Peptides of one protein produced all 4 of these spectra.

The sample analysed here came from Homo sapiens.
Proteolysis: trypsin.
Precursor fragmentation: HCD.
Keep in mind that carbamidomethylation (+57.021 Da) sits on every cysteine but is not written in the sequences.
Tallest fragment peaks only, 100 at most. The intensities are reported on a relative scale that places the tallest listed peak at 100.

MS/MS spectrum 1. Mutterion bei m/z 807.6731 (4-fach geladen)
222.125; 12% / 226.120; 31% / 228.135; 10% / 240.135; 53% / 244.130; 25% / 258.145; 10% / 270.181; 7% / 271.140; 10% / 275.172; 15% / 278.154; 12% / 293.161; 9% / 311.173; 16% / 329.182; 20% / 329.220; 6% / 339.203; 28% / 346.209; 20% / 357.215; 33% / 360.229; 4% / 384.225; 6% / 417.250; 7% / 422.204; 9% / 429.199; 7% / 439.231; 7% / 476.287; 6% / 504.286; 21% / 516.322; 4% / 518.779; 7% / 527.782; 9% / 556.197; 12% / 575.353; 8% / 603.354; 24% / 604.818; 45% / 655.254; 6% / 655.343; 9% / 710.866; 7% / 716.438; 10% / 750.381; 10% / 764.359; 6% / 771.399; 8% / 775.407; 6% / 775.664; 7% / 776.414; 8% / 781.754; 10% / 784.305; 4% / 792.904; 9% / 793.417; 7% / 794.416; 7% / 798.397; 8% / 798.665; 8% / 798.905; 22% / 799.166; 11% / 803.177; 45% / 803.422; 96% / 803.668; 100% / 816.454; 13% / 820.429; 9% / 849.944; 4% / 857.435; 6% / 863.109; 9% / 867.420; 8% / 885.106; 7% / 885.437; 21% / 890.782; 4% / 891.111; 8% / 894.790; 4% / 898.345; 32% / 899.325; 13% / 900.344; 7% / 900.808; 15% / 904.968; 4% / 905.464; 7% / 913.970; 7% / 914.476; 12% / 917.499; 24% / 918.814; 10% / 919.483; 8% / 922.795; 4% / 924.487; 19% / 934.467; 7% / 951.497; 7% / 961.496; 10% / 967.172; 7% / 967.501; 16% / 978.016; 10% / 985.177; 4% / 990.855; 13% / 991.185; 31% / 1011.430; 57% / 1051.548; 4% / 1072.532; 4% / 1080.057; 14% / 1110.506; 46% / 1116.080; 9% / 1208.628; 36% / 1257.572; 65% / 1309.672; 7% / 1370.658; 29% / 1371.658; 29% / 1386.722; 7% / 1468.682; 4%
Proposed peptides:
- EKAQALEDLAGFKELFQTPGHTEELVAAGK, 99%
Peak assignments: b2-H2O = 240.135; b2 = 258.145; internal AQA = 271.140; y3 = 275.172; b3-H2O = 311.173; b3 = 329.182; y4 = 346.209; internal AQAL = 384.225; internal ALED = 429.199; b4-H2O = 439.231; y10-H2O++ = 518.779; y10++ = 527.782; y12++ = 604.818; y13++ = 655.343; y14-NH3++ = 710.866; y29++++ = 775.407; y29++++ isotope = 775.664; y22+++ = 781.754; y15++ = 792.904; parent-H2O++++ = 803.177; parent-NH3++++ = 803.422; parent-NH3++++ isotope = 803.668; y8 = 816.454; a8 = 857.435; y24+++ = 863.109; b8-H2O = 867.420; b8 = 885.437; b24+++ = 890.782; b24+++ isotope = 891.111; y25+++ = 900.808; y17-H2O++ = 904.968; y17-NH3++ = 905.464; y17++ = 913.970; y17++ isotope = 914.476; y9 = 917.499; y26+++ = 924.487; b17-NH3++ = 951.497; b26+++ = 961.496; y27+++ = 967.172; y27+++ isotope = 967.501; y18++ = 978.016; b27+++ = 985.177; y28+++ = 990.855; y28+++ isotope = 991.185; y19++ = 1051.548; y20++ = 1080.057; y12 = 1208.628; y13 = 1309.672

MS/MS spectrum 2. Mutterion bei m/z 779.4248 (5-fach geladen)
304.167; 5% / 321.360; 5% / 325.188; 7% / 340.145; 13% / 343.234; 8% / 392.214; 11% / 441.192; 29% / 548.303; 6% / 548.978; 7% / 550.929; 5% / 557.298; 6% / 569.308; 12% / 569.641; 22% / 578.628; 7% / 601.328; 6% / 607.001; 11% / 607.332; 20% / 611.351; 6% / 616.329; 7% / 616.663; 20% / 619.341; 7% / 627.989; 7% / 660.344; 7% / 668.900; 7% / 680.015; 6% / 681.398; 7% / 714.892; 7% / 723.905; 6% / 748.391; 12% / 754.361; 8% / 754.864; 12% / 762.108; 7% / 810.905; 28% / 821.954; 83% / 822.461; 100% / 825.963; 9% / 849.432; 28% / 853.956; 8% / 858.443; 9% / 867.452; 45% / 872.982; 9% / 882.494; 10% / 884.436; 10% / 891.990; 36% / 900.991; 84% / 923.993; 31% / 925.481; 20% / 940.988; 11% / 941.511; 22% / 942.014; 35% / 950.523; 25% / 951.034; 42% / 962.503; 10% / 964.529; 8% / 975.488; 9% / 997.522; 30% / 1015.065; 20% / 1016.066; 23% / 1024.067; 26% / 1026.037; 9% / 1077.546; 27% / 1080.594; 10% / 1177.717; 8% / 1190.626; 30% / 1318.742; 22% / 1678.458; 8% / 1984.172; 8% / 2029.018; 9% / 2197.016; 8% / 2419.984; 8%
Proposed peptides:
- AMHTPKPSVGEEKDIIIFVGTPVQKLDLTENLTGSK, 99%
Peak assignments: internal FVG = 304.167; internal PVQ = 325.188; b3 = 340.145; y4 = 392.214; b4 = 441.192; y15+++ = 548.303; b16+++ = 578.628; y6-H2O = 601.328; b17+++ = 616.329; y6 = 619.341; internal PVQKLD = 681.398; y13-H2O++ = 714.892; y13++ = 723.905; y7 = 748.391; b14++ = 754.361; b14++ isotope = 754.864; b15++ = 810.905; y15++ = 821.954; y15++ isotope = 822.461; y8 = 849.432; b16-H2O++ = 858.443; b16++ = 867.452; y17-H2O++ = 891.990; y17++ = 900.991; b17++ = 923.993; y18-H2O++ = 941.511; y18-NH3++ = 942.014; y18++ = 950.523; y9 = 962.503; b18++ = 997.522; y19-H2O++ = 1015.065; y19++ = 1024.067; y10 = 1077.546; y20++ = 1080.594; y11 = 1190.626; y12 = 1318.742

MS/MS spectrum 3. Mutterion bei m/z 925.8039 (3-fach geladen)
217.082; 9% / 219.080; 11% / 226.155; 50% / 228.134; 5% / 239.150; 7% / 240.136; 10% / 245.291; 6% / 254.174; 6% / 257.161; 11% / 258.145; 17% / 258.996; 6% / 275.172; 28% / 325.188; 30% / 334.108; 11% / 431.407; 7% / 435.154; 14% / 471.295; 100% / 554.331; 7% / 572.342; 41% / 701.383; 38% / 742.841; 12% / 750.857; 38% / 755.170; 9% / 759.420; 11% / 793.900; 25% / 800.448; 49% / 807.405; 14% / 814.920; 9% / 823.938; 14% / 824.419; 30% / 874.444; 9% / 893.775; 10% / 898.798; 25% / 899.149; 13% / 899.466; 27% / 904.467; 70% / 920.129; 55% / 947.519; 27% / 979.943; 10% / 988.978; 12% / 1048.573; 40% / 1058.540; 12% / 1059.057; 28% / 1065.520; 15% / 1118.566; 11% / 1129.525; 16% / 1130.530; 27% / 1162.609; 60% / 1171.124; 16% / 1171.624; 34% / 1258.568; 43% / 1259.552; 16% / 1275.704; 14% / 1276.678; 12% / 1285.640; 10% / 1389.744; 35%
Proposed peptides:
- AM[+15.9949]DTPKPAVSDEKNINTFVETPVQK, 99%
Peak assignments: internal DT = 217.082; b2 = 219.080; internal PK = 226.155; internal NI = 228.134; y2-H2O = 257.161; y2-NH3 = 258.145; y2 = 275.172; internal PVQ = 325.188; b3 = 334.108; b4 = 435.154; y4 = 471.295; y5-H2O = 554.331; y5 = 572.342; y6 = 701.383; b14++ = 750.857; y13++ = 759.420; y7 = 800.448; b15++ = 807.405; y14++ = 823.938; parent-CH4SO+++ = 904.467; parent-NH3+++ = 920.129; y8 = 947.519; y9 = 1048.573; y19++ = 1058.540; b11-CH4SO = 1065.520; b11 = 1129.525; y10 = 1162.609; y21++ = 1171.124; y21++ isotope = 1171.624; b12 = 1258.568; y11 = 1275.704; y12 = 1389.744

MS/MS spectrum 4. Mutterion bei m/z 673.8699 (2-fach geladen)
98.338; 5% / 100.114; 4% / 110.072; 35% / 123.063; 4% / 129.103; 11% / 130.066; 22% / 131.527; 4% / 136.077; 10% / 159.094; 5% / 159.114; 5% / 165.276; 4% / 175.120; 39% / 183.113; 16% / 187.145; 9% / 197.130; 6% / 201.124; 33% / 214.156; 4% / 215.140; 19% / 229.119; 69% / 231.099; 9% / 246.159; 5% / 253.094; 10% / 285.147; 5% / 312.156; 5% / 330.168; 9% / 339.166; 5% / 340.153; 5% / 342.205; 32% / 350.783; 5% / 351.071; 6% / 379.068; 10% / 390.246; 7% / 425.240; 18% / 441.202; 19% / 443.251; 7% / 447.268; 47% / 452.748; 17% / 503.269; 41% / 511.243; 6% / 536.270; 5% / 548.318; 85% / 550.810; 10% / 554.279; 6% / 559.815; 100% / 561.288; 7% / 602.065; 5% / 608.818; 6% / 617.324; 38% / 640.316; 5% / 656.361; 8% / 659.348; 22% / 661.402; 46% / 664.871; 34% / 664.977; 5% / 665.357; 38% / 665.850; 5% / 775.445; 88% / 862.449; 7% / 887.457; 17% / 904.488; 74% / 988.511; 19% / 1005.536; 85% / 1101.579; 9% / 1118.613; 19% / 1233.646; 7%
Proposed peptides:
- LDLTENLTGSKR, 99%
Peak assignments: y1 = 175.120; internal LT-CO = 187.145; internal LT-H2O = 197.130; a2 = 201.124; internal LT = 215.140; b2 = 229.119; internal TE = 231.099; internal DLT-H2O = 312.156; internal DLT = 330.168; b3 = 342.205; y3 = 390.246; b4-H2O = 425.240; b4 = 443.251; y4 = 447.268; y8++ = 452.748; y9++ = 503.269; y5 = 548.318; y10-H2O++ = 550.810; b5-H2O = 554.279; y10++ = 559.815; y11-NH3++ = 608.818; y11++ = 617.324; y6 = 661.402; parent-H2O++ = 664.871; parent-NH3++ = 665.357; y7 = 775.445; y8-NH3 = 887.457; y8 = 904.488; y9-NH3 = 988.511; y9 = 1005.536; y10 = 1118.613; y11 = 1233.646

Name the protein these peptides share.
Proliferation marker protein Ki-67 (MKI67, P46013).